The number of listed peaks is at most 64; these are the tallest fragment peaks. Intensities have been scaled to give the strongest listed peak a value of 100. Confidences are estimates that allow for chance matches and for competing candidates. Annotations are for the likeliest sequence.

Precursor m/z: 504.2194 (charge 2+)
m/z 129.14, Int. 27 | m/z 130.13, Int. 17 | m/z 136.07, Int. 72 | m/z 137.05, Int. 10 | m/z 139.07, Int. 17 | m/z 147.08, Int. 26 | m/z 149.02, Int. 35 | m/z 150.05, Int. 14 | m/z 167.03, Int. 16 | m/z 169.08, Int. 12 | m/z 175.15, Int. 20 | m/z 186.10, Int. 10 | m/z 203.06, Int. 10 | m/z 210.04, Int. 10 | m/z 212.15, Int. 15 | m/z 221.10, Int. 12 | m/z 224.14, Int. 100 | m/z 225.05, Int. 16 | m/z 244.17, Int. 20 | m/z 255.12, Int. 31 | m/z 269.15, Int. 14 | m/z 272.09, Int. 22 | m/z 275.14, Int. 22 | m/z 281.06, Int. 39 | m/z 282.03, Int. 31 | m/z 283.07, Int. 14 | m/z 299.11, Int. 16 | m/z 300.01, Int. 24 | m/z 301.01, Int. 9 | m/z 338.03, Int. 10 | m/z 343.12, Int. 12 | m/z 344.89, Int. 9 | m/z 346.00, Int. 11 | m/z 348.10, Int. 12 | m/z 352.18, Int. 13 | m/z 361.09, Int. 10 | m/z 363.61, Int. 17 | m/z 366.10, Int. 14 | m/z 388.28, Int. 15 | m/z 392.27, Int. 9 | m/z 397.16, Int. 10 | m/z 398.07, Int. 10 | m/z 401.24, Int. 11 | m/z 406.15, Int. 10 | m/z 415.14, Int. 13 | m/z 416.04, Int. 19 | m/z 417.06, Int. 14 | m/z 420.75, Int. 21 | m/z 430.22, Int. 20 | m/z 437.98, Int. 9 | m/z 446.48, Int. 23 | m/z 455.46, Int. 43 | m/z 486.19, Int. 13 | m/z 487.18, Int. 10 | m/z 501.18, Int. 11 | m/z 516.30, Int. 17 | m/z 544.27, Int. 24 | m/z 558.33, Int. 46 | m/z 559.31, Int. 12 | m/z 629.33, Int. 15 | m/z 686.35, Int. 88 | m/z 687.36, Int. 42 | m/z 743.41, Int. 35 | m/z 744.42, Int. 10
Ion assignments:
y1 +R	175.15
y2 +P	272.09
y3 +A	343.12
y4 +S	430.22
y6 +GA	558.33
y7 +A	629.33
y8 +G	686.35
y9 +G	743.41
y10(2+) +P	420.75
y2-NH3	255.12
b2-H3PO4	167.03
b3-H3PO4	224.14
b4-H3PO4	281.06
b4-H2O	361.09
b5-H3PO4	352.18
p-H3PO4(2+)	455.46
y6 M+1	559.31
y8 M+1	687.36
y9 M+1	744.42
Peptide candidates: {"S[Phospho]PGGAGASAPR": "99%"}
Formula: C37H63N14O17P | Intensity explained: 44% | Species: Mus musculus | Neutral mass: 1006.424 Da | Stretches of unproven order: G6-A7

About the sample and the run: Sample: Mus musculus. Tandem mass spectra were obtained on Orbitrap Fusion Lumos. Expect fragment mass errors of up to 0.5 m/z.